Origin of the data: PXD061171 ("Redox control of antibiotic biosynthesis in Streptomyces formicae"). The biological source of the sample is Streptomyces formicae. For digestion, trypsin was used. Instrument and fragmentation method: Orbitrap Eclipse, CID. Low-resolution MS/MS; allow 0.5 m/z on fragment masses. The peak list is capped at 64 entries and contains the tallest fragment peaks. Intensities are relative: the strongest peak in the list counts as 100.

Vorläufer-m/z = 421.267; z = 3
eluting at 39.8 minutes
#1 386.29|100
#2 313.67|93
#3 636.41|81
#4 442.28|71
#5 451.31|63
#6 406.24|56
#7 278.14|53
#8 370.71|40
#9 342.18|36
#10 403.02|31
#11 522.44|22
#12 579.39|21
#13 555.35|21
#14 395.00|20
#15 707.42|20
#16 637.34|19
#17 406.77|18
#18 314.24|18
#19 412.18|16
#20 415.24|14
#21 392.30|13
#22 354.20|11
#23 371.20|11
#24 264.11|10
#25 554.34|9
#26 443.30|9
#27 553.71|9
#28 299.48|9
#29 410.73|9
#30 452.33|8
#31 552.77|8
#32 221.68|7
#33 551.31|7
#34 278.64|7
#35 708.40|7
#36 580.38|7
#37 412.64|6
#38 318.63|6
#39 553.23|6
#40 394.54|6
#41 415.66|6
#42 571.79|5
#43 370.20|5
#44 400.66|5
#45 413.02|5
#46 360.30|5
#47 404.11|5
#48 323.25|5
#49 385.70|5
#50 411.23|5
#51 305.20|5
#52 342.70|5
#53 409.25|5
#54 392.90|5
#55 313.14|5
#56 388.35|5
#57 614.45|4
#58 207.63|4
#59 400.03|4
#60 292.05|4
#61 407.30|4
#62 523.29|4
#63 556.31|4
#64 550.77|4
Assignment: (+304.21)-HIAGGAK(+304.21) [almost certain]
PTMs: a TMTpro tag on the N-terminus and a TMTpro tag on K7; Elemental formula: C44[13C]14H98N12[15N]4O14; Cleavages seen: 6 of 6; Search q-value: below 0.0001; Neutral mass: 1260.779 Da
Identified fragments:
278.14: b2++
313.67: b3++
342.18: b4++
354.20: y5++
370.71: b5++
406.24: b6++
410.73: y6++
415.24: precursor-H2O+++
442.28: b1
443.30: b1 M+1
451.31: y1
452.33: y1 M+1
522.44: y2
523.29: y2 M+1
555.35: b2
556.31: b2 M+1
579.39: y3
580.38: y3 M+1
636.41: y4
637.34: y4 M+1
707.42: y5
708.40: y5 M+1